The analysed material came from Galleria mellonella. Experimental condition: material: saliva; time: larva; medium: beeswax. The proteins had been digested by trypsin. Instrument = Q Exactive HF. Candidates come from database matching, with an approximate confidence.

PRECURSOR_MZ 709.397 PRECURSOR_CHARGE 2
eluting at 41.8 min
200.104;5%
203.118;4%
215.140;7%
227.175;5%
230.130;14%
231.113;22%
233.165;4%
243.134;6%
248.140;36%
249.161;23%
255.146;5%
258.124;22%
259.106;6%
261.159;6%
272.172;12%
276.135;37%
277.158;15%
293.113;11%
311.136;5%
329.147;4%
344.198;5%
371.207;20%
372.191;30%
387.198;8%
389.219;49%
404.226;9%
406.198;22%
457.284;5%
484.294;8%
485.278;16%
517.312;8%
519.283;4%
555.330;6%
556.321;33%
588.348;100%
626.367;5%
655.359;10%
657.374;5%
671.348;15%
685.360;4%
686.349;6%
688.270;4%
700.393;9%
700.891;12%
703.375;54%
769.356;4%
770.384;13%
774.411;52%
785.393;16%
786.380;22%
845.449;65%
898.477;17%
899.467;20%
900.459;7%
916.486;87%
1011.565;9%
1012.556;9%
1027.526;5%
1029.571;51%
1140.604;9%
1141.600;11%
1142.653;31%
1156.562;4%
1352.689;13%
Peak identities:
404.23	y3 +TQR
517.31	y4 +I
588.35	y5 +A
703.38	y6 +N[Deamidated]
774.41	y7 +A
845.45	y8 +A
916.49	y9 +A
1029.57	y10 +L
1142.65	y11 +L
276.14	b2 +QF
389.22	b3 +L
387.20	y3-NH3
685.36	y6-H2O
686.35	y6-NH3
898.48	y9-H2O
899.47	y9-NH3
1011.57	y10-H2O
258.12	b2-H2O
259.11	b2-NH3
371.21	b3-H2O
372.19	b3-NH3
484.29	b4-H2O
485.28	b4-NH3
555.33	b5-H2O
626.37	b6-H2O
248.14	a2
700.39	precursor-H2O^2+
215.14	int(IT)
227.18	int(LL)
233.17	int(FL-CO)
261.16	int(FL)
329.15	int(AAAN[Deamidated])
700.89	precursor-H2O^2+ 13C
Candidate peptides:
1) QFLLAAAN[Deamidated]AITQR: 99%
Calculated monoisotopic mass: 1416.7725 Da | Bond coverage: 9 of 12 | Order not fixed by the main ion series: Q1-F2, T11-R13